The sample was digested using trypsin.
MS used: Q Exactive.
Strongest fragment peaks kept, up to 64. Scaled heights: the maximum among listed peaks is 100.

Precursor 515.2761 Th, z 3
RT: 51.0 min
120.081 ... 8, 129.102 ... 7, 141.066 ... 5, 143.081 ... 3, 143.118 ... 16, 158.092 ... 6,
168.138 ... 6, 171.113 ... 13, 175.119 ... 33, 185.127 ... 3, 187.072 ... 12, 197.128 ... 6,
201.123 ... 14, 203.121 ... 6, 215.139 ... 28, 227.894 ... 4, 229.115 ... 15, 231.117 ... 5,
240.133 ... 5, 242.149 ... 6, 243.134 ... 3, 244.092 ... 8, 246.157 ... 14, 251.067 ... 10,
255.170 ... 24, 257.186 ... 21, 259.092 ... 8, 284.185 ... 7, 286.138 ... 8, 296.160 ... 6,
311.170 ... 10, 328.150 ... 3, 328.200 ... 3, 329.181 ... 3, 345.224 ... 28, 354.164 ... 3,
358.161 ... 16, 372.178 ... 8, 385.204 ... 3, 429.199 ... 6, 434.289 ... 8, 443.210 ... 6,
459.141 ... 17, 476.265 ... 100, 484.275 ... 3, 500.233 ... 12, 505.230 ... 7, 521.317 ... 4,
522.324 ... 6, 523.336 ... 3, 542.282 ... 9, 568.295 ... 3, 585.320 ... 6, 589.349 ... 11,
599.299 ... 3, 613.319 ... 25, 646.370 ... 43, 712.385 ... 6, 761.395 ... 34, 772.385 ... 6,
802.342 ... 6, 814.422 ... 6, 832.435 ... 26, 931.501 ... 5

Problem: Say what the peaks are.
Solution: 175.119 y1 +R | 246.157 y2 +A | 345.224 y3 +V | 476.265 y4 +M | 589.349 y5 +I | 646.370 y6 +G | 761.395 y7 +D | 832.435 y8 +A | 931.501 y9 +V | 229.115 b2 +VE | 358.161 b3 +E | 542.282 b5 +IA | 613.319 b6 +A | 712.385 b7 +V | 158.092 y1-NH3 | 328.200 y3-NH3 | 814.422 y8-H2O | 585.320 y12-NH3 2+ | 201.123 a2 | 143.081 int AA | 143.118 int AV-CO | 171.113 int AV | 185.127 int IA | 187.072 int AD | 203.121 int MV-CO | 215.139 int EI-CO | 231.117 int MV | 242.149 int AAV | 243.134 int EI | 244.092 int ADG | 259.092 int EE | 286.138 int VAD | 354.164 int EEI-H2O | 372.178 int EEI

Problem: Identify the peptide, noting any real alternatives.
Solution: VEEIAAVADGIMVAR
How sure: almost certain, 99%

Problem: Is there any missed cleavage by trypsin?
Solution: Missed sites: 0.

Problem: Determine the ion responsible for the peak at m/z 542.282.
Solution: Assignment for m/z 542.282: b5, i.e. the first 5 residues (VEEIA), charge 1+.

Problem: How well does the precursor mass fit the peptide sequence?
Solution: The m/z calculates to 515.2765, so the error is -0.7 ppm.